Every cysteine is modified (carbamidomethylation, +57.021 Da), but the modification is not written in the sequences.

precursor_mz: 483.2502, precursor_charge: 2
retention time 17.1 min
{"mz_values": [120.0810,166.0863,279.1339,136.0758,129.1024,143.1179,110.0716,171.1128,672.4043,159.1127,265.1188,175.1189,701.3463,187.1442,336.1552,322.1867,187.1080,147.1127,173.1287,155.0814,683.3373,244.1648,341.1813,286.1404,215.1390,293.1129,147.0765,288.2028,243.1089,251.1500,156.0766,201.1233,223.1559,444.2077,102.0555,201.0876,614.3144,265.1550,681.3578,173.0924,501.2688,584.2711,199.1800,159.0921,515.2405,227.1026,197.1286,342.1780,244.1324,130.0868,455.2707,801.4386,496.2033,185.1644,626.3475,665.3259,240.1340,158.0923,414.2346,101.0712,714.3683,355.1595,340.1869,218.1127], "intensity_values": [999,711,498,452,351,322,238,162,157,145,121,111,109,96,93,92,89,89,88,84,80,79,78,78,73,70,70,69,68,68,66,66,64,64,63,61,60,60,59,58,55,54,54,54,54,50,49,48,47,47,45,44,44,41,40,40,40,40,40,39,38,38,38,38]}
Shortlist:
  AEKDAVSVF (confidence 0.99)
Monoisotopic mass: 964.4866 Da
Precursor error: -0.7 ppm
Matched intensity: 33%
Protein match: Small ribosomal subunit protein eS24A (RPS24A, P0CX31)
Protein positions: 50-58
Species: Saccharomyces cerevisiae
Termini: one end was not made by the enzyme
Marked peaks: 102.0555 -> imm. E, 120.0810 -> imm. F, 166.0863 -> y1, 173.0924 -> a2, 201.0876 -> b2, 265.1550 -> y2, 286.1404 -> int DAV, 414.2346 -> int KDAV, 444.2077 -> b4, 515.2405 -> b5, 614.3144 -> b6, 683.3373 -> b7-H2O, 701.3463 -> b7

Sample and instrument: The sample under study is from Saccharomyces cerevisiae. The study asks how glucose availability, via the Ras-cAMP-PKA pathway, regulates histone H3K4 trimethylation through phosphorylation of the demethylase Jhd2 by the PKA subunit Tpk2. Affinity purification-mass spectrometry of tagged Jhd2 and Tpk2 from yeast was used to find interacting proteins and to map Jhd2 phosphorylation sites (S321, S340). Sample details: material: affinity-purified protein complexes from cell lysate; medium: YPD rich medium; time: grown to OD600 1.0; extract: anti-FLAG or IgG bead affinity purification, on-bead trypsin digest. Digestion protease: trypsin. Data were collected with HCD fragmentation on Q Exactive HF.